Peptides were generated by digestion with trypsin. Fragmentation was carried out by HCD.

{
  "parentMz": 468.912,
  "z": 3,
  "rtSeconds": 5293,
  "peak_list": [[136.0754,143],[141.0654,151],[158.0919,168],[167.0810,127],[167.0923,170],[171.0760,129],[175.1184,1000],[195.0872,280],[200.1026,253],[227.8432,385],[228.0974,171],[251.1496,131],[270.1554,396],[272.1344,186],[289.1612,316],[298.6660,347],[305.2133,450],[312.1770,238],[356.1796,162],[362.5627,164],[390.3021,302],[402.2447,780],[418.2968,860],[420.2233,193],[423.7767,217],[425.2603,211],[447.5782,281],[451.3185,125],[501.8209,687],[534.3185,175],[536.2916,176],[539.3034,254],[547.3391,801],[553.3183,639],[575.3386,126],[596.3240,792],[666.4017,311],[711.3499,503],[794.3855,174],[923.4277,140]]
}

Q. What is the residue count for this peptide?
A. The peptide is 9 residues long.

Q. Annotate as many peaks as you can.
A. 175.1184 is y1 +R; 289.1612 is y2 +N; 402.2447 is y3 +L; 539.3034 is y4 +H; 270.1554 is y4^2; 596.3240 is y5 +G; 298.6660 is y5^2; 711.3499 is y6 +D; 356.1796 is y6^2; 418.2968 is b1 +[+304.2071]-L; 547.3391 is b2 +E; 158.0919 is y1-NH3; 272.1344 is y2-NH3; 794.3855 is y7-CH4SO; 923.4277 is y8-CH4SO; 390.3021 is a1; 447.5782 is precursor-CH4SO^3; 167.0923 is int(GH-CO); 195.0872 is int(GH); 251.1496 is int(HL); 305.2133 is cleaved tag

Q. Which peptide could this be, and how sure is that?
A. [+304.2071]-LEM[+15.9949]DGHLNR [0.99]